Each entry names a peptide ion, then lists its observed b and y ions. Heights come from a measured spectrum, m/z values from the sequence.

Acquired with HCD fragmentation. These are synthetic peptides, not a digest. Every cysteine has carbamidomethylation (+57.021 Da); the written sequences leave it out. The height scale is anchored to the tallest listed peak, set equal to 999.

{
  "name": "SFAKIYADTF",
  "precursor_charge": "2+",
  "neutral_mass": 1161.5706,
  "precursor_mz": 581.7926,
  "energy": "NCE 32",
  "mz": [166.09, 235.11, 267.13, 306.14, 382.16, 434.24, 448.73, 453.20, 499.25, 547.32, 616.26, 710.39, 781.42, 857.44, 896.45, 928.48, 997.50],
  "y": [999, 370, 410, 110, 10, 130, 20, 10, 40, 420, 30, 190, 140, 50, 320, 190, 80],
  "ann": ["y1", "b2", "y2", "b3", "y3", "b4", "b8(2+)", "y4", "b9(2+)", "b5", "y5", "b6", "b7", "y7", "b8", "y8", "b9"]
}

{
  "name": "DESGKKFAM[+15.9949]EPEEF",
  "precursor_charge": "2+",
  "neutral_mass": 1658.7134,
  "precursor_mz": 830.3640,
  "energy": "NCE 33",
  "mz": [166.09, 245.08, 295.13, 332.11, 389.13, 424.17, 517.23, 521.22, 570.26, 618.78, 645.32, 650.27, 683.30, 708.33, 747.82, 772.85, 792.39, 863.43, 1010.46, 1139.50, 1143.50],
  "y": [380, 599, 170, 90, 50, 60, 150, 999, 170, 190, 160, 60, 300, 80, 310, 40, 190, 200, 160, 280, 50],
  "ann": ["y1", "b2", "y2", "b3", "b4", "y3", "b5", "y4", "b10(2+)", "b11(2+)", "b6", "y5", "b12(2+)", "y12(2+)", "b13(2+)", "y13(2+)", "b7", "b8", "b9", "b10", "y9"]
}

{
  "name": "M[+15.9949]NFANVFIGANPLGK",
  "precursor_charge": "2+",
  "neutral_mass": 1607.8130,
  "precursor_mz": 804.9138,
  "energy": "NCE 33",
  "mz": [147.11, 204.13, 262.09, 317.22, 409.15, 414.27, 480.19, 528.31, 594.23, 599.35, 656.37, 693.30, 769.46, 840.37, 916.53, 953.45, 1015.59, 1129.64, 1200.67, 1347.74],
  "y": [30, 270, 839, 70, 809, 999, 160, 260, 130, 110, 739, 180, 430, 40, 779, 20, 220, 300, 330, 90],
  "ann": ["y1", "y2", "b2", "y3", "b3", "y4", "b4", "y5", "b5", "y6", "y7", "b6", "y8", "b7", "y9", "b8", "y10", "y11", "y12", "y13"]
}